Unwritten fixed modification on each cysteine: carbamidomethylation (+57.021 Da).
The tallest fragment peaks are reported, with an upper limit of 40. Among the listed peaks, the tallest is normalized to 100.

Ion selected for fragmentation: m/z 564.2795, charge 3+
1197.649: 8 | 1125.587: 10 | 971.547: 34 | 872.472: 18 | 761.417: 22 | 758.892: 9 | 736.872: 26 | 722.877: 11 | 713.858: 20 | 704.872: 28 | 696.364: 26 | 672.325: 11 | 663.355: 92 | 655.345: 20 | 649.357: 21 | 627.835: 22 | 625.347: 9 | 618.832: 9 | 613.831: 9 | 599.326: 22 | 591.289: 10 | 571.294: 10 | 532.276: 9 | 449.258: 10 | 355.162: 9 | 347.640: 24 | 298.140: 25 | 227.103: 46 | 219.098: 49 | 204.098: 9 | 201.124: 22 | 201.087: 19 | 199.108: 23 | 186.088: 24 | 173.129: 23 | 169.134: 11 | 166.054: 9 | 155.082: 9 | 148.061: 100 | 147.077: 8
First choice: VTNLRKMGAPEAGM[Oxidation]AE (0.90)
Precursor error: -0.7 ppm | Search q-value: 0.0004 | From protein: Ferritin heavy chain (Fth1, P09528) | Protein's organism: Mus musculus | Neutral mass: 1689.817 Da | Residues the ladder does not order: V1-T2, N3-A9, P10-E11, A12-G13
Annotated peaks: y1 = 148.061, a2 = 173.129, internal PE-CO = 199.108, y2-H2O = 201.087, b2 = 201.124, y2 = 219.098, internal PE = 227.103, b3-NH3 = 298.140, internal GAPE = 355.162, b11^2 = 599.326, b13^2 = 663.355, b14^2 = 736.872, b9 = 971.547, b11 = 1197.649

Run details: Keep in mind that nobody digested this sample with a protease before measuring it. The instrument in this experiment was Q Exactive.